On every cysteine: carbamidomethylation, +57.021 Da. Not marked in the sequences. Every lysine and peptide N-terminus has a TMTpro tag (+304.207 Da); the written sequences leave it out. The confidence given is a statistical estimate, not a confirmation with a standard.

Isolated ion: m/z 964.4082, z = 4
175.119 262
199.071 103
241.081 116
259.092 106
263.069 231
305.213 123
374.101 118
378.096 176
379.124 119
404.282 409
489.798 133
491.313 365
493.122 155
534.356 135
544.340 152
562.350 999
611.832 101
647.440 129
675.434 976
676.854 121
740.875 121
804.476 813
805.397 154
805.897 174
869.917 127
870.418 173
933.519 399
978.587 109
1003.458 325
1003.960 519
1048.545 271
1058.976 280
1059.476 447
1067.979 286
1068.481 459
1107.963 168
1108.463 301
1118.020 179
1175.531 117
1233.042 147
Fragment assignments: y1 175.119; y5 978.587; y5^2 489.798; y7^2 611.832; y9^2 740.875; y10^2 805.397; y11^2 869.917; b1 404.282; b2 491.313; b3 562.350; b4 675.434; b5 804.476; b6 933.519; b7 1048.545; b3-18 544.340; a3 534.356; a4 647.440; EE-18 internal 241.081; EE internal 259.092; DM[Oxidation] internal 263.069; DM[Oxidation]D internal 378.096; DM[Oxidation]DD internal 493.122; intact tag 305.213; y10^2 13C 805.897; y11^2 13C 870.418
Possible identities:
1. VSALEEDM[Oxidation]DDVES[Phospho]S[Phospho]EEEEEEDEKLER: 99%
Modified residues: oxidation on M8, phosphorylation on S13 and phosphorylation on S14 | Chemical formula: C138[13C]14H244N32[15N]4O73P2S | Intensity explained: 65% | Backbone bonds with an ion: 13 of 25 | Protein match: Pre-mRNA-splicing factor 38A (PRPF38A, Q8NAV1)

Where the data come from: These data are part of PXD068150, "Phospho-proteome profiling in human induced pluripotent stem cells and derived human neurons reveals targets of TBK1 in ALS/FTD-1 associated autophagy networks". The biological material was derived from Homo sapiens. The sample: method: TMTpro 18-plex, Orbitrap HCD MS2. Proteins were cut into peptides with trypsin. MS/MS fragmentation: HCD.